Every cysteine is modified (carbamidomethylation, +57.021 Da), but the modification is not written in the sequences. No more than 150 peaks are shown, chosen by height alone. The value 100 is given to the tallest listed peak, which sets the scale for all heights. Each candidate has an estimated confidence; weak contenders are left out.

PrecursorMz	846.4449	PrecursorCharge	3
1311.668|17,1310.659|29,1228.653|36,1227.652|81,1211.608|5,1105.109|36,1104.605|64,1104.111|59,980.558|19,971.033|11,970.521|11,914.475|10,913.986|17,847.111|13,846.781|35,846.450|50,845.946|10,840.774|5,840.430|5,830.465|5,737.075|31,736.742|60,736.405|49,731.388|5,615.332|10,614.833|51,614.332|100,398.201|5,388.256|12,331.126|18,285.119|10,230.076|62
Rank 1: DNTPAVIHYSIVPGDKVEVDVAAK
How sure: 90%
Modifications: none
Molecular formula: C113H181N29O37
Precursor mass error: -1.8 ppm
Bonds covered: 9 of 23
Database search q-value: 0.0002
Source protein: Fumarate hydratase class I (PP_0897, Q88PF3)
Protein positions: 127-150
Species: Pseudomonas putida
Precursor neutral mass: 2536.313 Da
Residues the ladder does not order: D1-N2, P4-V6, H8-I11, P13-K16, E18-D20, V21-K24
Fragment annotation: 614.332 is y12++; 1227.652 is y12; 1104.605 is y21++ M+1; 230.076 is b2; 736.742 is y21+++ M+1; 1104.111 is y21++; 614.833 is y12++ M+1; 846.450 is p+++; 736.405 is y21+++; 1105.109 is y21++ M+2; 1228.653 is y12 M+1; 846.781 is p+++ M+1; 737.075 is y21+++ M+2; 1310.659 is b12; 331.126 is b3; 1311.668 is b12 M+1; 913.986 is y17++; 847.111 is p+++ M+2; 388.256 is y4; 970.521 is y18++; 615.332 is y12++ M+2; 840.774 is p-NH3+++; 731.388 is y7; 830.465 is y8; 840.430 is p-H2O+++; 1211.608 is b11; 398.201 is internal PGDK

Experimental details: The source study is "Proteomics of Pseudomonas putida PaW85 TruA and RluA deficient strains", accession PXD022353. Derived from Pseudomonas putida KT2440. Sample conditions: strain: PaW85 (KT2440 isogenic); material: whole cells; genotype: wild type; medium: M9 glucose + casamino acids; time: mid-log phase. Peptides were produced with trypsin as the protease. MS instrument: LTQ Orbitrap XL.